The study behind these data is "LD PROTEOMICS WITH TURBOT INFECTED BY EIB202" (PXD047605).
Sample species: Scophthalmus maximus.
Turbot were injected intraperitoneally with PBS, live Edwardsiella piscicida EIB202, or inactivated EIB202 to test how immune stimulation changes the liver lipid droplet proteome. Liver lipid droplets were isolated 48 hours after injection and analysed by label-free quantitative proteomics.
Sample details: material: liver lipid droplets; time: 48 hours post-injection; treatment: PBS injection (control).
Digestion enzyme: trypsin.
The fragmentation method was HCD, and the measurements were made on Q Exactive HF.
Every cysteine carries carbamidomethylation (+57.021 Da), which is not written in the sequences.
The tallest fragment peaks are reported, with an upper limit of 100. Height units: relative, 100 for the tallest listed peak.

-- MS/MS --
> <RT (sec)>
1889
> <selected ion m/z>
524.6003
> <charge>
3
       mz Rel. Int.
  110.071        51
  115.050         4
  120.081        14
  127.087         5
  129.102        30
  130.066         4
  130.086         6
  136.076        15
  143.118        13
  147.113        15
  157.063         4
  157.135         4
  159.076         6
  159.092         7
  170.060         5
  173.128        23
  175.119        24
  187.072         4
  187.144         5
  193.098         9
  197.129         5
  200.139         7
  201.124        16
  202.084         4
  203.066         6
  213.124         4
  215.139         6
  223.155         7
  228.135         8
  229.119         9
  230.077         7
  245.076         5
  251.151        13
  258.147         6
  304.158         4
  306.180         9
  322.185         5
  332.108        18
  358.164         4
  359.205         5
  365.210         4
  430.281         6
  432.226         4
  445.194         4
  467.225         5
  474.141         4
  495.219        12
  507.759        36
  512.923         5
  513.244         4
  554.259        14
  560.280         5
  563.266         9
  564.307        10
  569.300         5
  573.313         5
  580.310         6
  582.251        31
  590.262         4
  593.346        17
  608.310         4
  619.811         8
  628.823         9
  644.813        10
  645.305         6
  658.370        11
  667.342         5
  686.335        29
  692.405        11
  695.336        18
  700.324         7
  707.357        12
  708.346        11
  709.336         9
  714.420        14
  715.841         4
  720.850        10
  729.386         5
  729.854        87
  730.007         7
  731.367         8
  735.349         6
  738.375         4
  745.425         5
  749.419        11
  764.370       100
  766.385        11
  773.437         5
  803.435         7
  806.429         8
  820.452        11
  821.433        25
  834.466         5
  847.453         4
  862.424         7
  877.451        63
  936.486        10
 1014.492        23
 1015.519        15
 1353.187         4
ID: ISDELHIGFQQER
P(correct): 99%
Elemental formula: C68H106N20O23; Mass error: +3.2 ppm; Backbone bonds with an ion: 12 of 12; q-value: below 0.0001
Ion assignments:
110.071: immonium H
120.081: immonium F
173.128: a_2+
175.119: y_1+
201.124: b_2+
203.066: int SD
223.155: int LH-CO
245.076: int DE
251.151: int LH
304.158: y_2+
332.108: int SDE
358.164: int DEL
432.226: y_3+
445.194: b_4+
495.219: int DELH
507.759: y_8++
560.280: y_4+
564.307: y_9++
619.811: y_10-H2O++
628.823: y_10++
667.342: a_6+
686.335: y_11++
695.336: b_6+
707.357: y_5+
720.850: y_12-H2O++
729.854: y_12++
764.370: y_6+
877.451: y_7+